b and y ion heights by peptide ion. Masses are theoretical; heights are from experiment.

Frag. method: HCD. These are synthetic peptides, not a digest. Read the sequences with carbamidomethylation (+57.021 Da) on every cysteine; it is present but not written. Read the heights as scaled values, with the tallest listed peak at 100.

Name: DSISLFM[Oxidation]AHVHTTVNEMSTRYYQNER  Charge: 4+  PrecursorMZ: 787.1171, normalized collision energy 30
ion 175.119: 13 <y1>
ion 203.066: 22 <b2>
ion 316.150: 12 <b3>
ion 403.182: 15 <b4>
ion 674.309: 8 <y10^2+>
ion 709.326: 3 <y5>
ion 755.687: 7 <y18^3+>
ion 778.382: 8 <b14^2+>
ion 779.366: 12 <y19^3+>
ion 795.852: 8 <y12^2+>
ion 828.378: 20 <y20^3+>
ion 845.386: 3 <y13^2+>
ion 877.401: 63 <y21^3+>
ion 895.910: 8 <y14^2+>
ion 915.095: 27 <y22^3+>
ion 944.106: 100 <y23^3+>
ion 946.434: 22 <y15^2+>
ion 981.801: 12 <y24^3+>
ion 1014.963: 52 <y16^2+>
ion 1064.497: 22 <y17^2+>
ion 1133.027: 13 <y18^2+>
ion 1168.545: 7 <y19^2+>

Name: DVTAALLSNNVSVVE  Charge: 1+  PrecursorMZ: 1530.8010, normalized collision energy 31
ion 387.187: 21 <b4>
ion 458.225: 83 <b5>
ion 571.309: 100 <b6>
ion 684.393: 48 <b7>
ion 771.425: 17 <b8>
ion 999.511: 22 <b10>
ion 1098.579: 25 <b11>

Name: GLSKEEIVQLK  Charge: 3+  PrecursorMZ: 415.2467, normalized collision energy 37
ion 147.113: 100 <y1>
ion 171.113: 52 <b2>
ion 244.166: 5 <y4^2+>
ion 258.145: 15 <b3>
ion 260.197: 97 <y2>
ion 388.255: 50 <y3>
ion 487.324: 87 <y4>
ion 493.798: 9 <y8^2+>
ion 515.282: 13 <b5>
ion 537.314: 7 <y9^2+>
ion 600.408: 21 <y5>
ion 644.325: 24 <b6>
ion 729.451: 31 <y6>
ion 757.409: 9 <b7>
ion 858.493: 55 <y7>

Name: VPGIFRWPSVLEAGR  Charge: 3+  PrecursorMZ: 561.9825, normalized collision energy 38
ion 175.119: 7 <y1>
ion 197.128: 3 <b2>
ion 232.140: 2 <y2>
ion 254.150: 3 <b3>
ion 303.178: 39 <y3>
ion 414.732: 1 <y8^2+>
ion 432.220: 14 <y4>
ion 520.787: 2 <b9^2+>
ion 545.304: 19 <y5>
ion 585.823: 4 <y10^2+>
ion 644.373: 7 <y6>
ion 659.357: 26 <y11^2+>
ion 715.899: 18 <y12^2+>
ion 726.904: 2 <b13^2+>
ion 731.405: 8 <y7>
ion 744.410: 100 <y13^2+>
ion 792.936: 29 <y14^2+>
ion 828.457: 17 <y8>
ion 1014.537: 7 <y9>
ion 1040.568: 4 <b9>

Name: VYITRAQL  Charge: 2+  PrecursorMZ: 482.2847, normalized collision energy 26
ion 132.102: 2 <y1>
ion 263.139: 37 <b2>
ion 351.219: 4 <y6^2+>
ion 376.223: 3 <b3>
ion 416.737: 3 <b7^2+>
ion 432.751: 4 <y7^2+>
ion 487.299: 4 <y4>
ion 588.346: 33 <y5>
ion 633.372: 2 <b5>
ion 701.430: 100 <y6>
ion 704.409: 2 <b6>
ion 832.468: 4 <b7>
ion 864.494: 21 <y7>

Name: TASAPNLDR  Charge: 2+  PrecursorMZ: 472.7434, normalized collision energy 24
ion 173.092: 42 <b2>
ion 175.119: 4 <y1>
ion 260.124: 10 <b3>
ion 290.146: 1 <y2>
ion 307.666: 28 <y5^2+>
ion 331.161: 4 <b4>
ion 343.185: 4 <y6^2+>
ion 386.701: 2 <y7^2+>
ion 422.220: 2 <y8^2+>
ion 517.273: 3 <y4>
ion 614.326: 82 <y5>
ion 685.363: 17 <y6>
ion 772.395: 100 <y7>
ion 843.432: 4 <y8>

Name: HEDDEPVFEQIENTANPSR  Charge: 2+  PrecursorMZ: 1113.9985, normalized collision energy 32
ion 175.119: 9 <y1>
ion 262.151: 2 <y2>
ion 267.109: 75 <b2>
ion 359.204: 36 <y3>
ion 382.136: 23 <b3>
ion 473.247: 17 <y4>
ion 497.163: 63 <b4>
ion 544.284: 12 <y5>
ion 626.205: 100 <b5>
ion 645.331: 11 <y6>
ion 723.258: 7 <b6>
ion 759.374: 22 <y7>
ion 801.400: 2 <y14^2+>
ion 822.326: 25 <b7>
ion 888.417: 26 <y8>
ion 969.395: 13 <b8>
ion 1001.501: 19 <y9>
ion 1098.438: 12 <b9>
ion 1129.560: 28 <y10>
ion 1226.496: 9 <b10>
ion 1258.602: 28 <y11>
ion 1339.580: 7 <b11>
ion 1405.671: 39 <y12>
ion 1468.623: 4 <b12>
ion 1504.739: 8 <y13>
ion 1582.666: 2 <b13>
ion 1601.792: 82 <y14>
ion 1683.713: 2 <b14>
ion 1730.834: 14 <y15>
ion 1754.750: 2 <b15>
ion 1845.861: 7 <y16>
ion 1868.793: 4 <b16>
ion 1960.888: 14 <y17>

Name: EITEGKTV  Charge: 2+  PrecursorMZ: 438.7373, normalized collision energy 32
ion 118.086: 18 <y1>
ion 219.134: 31 <y2>
ion 243.134: 20 <b2>
ion 317.674: 20 <y6^2+>
ion 347.229: 20 <y3>
ion 380.198: 5 <b7^2+>
ion 404.250: 100 <y4>
ion 533.293: 44 <y5>
ion 634.341: 83 <y6>
ion 759.388: 2 <b7>

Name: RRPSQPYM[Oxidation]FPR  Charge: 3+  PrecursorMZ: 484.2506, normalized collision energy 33
ion 157.108: 45 <b2^2+>
ion 175.119: 73 <y1>
ion 249.151: 31 <b4^2+>
ion 272.172: 51 <y2>
ion 313.180: 100 <b5^2+>
ion 361.706: 27 <b6^2+>
ion 413.699: 63 <y6^2+>
ion 419.240: 59 <y3>
ion 443.238: 90 <b7^2+>
ion 497.294: 35 <b4>
ion 516.756: 94 <b8^2+>
ion 566.276: 73 <y4>
ion 590.290: 75 <b9^2+>
ion 638.816: 8 <b10^2+>
ion 647.822: 33 <y10^2+>
ion 729.339: 33 <y5>
ion 826.392: 88 <y6>
ion 1138.535: 10 <y9>

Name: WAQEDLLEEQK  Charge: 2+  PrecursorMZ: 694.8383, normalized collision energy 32
ion 147.113: 29 <y1>
ion 258.124: 48 <b2>
ion 275.171: 45 <y2>
ion 404.214: 45 <y3>
ion 533.257: 100 <y4>
ion 566.280: 4 <y9^2+>
ion 630.252: 4 <b5>
ion 646.341: 80 <y5>
ion 743.336: 4 <b6>
ion 759.425: 51 <y6>
ion 856.420: 5 <b7>
ion 874.452: 60 <y7>
ion 985.463: 19 <b8>
ion 1003.494: 69 <y8>
ion 1131.553: 46 <y9>
ion 1202.590: 64 <y10>

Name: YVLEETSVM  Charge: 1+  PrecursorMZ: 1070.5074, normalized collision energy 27
ion 150.058: 3 <y1>
ion 249.127: 10 <y2>
ion 263.139: 100 <b2>
ion 336.159: 5 <y3>
ion 376.223: 60 <b3>
ion 437.206: 17 <y4>
ion 505.266: 97 <b4>
ion 566.249: 11 <y5>
ion 634.308: 88 <b5>
ion 695.292: 5 <y6>
ion 735.356: 56 <b6>
ion 808.376: 15 <y7>
ion 822.388: 35 <b7>
ion 921.456: 20 <b8>

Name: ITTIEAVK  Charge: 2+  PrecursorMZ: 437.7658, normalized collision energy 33
ion 147.113: 53 <y1>
ion 215.139: 49 <b2>
ion 246.181: 24 <y2>
ion 316.187: 4 <b3>
ion 317.218: 41 <y3>
ion 446.261: 46 <y4>
ion 559.345: 29 <y5>
ion 660.393: 100 <y6>
ion 761.440: 92 <y7>